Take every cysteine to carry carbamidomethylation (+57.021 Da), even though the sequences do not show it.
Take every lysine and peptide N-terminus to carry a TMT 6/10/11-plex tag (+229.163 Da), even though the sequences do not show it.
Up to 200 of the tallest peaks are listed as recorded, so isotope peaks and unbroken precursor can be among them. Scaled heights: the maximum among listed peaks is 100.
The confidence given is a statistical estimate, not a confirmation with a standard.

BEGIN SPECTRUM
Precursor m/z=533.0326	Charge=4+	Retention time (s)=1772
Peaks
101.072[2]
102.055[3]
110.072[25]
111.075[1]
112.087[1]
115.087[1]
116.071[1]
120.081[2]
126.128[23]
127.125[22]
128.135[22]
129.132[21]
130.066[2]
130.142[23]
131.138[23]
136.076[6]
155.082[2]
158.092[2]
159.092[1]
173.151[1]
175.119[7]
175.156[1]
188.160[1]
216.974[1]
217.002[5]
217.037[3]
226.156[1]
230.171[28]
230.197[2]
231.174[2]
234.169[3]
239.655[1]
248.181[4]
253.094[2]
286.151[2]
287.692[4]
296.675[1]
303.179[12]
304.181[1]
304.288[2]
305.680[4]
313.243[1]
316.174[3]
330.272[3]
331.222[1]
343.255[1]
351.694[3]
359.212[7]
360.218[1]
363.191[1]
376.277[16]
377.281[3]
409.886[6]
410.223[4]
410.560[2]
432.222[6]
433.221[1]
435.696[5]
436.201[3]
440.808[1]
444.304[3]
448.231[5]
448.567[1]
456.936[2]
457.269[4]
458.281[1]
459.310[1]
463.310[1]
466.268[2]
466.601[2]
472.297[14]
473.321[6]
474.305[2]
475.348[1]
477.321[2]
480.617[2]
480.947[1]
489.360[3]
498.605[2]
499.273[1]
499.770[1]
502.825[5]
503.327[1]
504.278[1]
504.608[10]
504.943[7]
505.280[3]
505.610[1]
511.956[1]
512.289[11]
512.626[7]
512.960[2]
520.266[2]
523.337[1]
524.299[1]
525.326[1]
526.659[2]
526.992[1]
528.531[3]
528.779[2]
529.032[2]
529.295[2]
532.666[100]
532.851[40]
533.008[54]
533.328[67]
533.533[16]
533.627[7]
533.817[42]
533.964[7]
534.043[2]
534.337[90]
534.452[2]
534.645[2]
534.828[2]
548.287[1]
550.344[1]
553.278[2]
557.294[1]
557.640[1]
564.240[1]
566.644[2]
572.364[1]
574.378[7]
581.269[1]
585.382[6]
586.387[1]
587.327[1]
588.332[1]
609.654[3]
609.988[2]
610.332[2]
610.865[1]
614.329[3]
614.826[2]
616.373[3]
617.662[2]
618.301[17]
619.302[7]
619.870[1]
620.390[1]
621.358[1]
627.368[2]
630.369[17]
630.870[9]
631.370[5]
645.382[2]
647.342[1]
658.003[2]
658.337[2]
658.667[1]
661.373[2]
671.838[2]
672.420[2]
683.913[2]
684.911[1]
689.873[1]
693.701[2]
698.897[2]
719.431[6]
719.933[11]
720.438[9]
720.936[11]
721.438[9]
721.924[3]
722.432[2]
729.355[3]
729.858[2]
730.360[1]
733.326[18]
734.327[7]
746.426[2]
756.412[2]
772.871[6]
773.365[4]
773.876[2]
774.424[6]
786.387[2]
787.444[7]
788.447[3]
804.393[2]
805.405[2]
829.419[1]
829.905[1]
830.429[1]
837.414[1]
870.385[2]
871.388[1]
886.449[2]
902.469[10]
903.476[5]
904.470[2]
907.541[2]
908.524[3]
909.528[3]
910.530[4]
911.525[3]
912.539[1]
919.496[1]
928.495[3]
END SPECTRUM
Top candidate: EILSDDKHDWEQR (very high, 99%)
Modifications: only the fixed ones | Elemental formula: C87[13C]8H147N23[15N]2O30 | Theoretical neutral mass: 2128.0955 Da | From protein: Cytoplasmic linker associated protein 1 (Clasp1, F1LNQ9) | Position in protein: 329-341 | Observed mass: 2128.101 Da
Assigned peaks: 101.072 = immonium Q, 102.055 = immonium E, 110.072 = immonium H, 111.075 = immonium H isotope, 112.087 = immonium R-NH3, 126.128 = reporter ion, 127.125 = reporter ion, 128.135 = reporter ion, 129.132 = reporter ion, 130.142 = reporter ion, 131.138 = reporter ion, 158.092 = y(1)-NH3, 159.092 = immonium W, 175.119 = y(1), 230.171 = tag ion, 231.174 = tag ion isotope, 253.094 = internal-HD, 286.151 = y(2)-NH3, 303.179 = y(2), 304.181 = y(2) isotope, 331.222 = a(1), 359.212 = b(1), 360.218 = b(1) isotope, 409.886 = y(7)^3, 410.223 = y(7)^3 isotope, 410.560 = y(7)^3 2nd isotope, 432.222 = y(3), 433.221 = y(3) isotope, 435.696 = y(6)^2, 436.201 = y(6)^2 isotope, 444.304 = a(2), 448.231 = y(8)^3, 448.567 = y(8)^3 isotope, 466.268 = b(8)^3, 466.601 = b(8)^3 isotope, 472.297 = b(2), 504.608 = b(9)^3, 504.943 = b(9)^3 isotope, 505.280 = b(9)^3 2nd isotope, 505.610 = b(9)^3 3rd isotope, 528.531 = precursor-H2O^4, 528.779 = precursor-NH3^4, 529.032 = precursor-NH3^4 isotope, 553.278 = y(11)^3, 566.644 = b(10)^3, 585.382 = b(3), 586.387 = b(3) isotope, 609.654 = b(11)^3, 609.988 = b(11)^3 isotope, 614.329 = y(7)^2, 614.826 = y(7)^2 isotope, 618.301 = y(4), 619.302 = y(4) isotope, 621.358 = b(7)-H2O^2, 630.369 = b(7)^2, 630.870 = b(7)^2 isotope, 631.370 = b(7)^2 2nd isotope, 671.838 = y(8)^2, 672.420 = b(4), 698.897 = b(8)^2, 729.355 = y(9)^2, 729.858 = y(9)^2 isotope, 730.360 = y(9)^2 2nd isotope, 733.326 = y(5), 734.327 = y(5) isotope, 756.412 = b(9)^2, 772.871 = y(10)^2, 787.444 = b(5), 788.447 = b(5) isotope, 829.419 = y(11)^2, 870.385 = y(6), 871.388 = y(6) isotope, 902.469 = b(6), 903.476 = b(6) isotope

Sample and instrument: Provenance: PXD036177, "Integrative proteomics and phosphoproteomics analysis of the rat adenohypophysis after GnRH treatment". Organism: Rattus norvegicus. Experimental condition: material: adenohypophysis; multiplexed conditions: negative control and GnRH (gonadorelin) treated. Peptides were generated by digestion with trypsin. These are HCD spectra acquired on Q Exactive HF.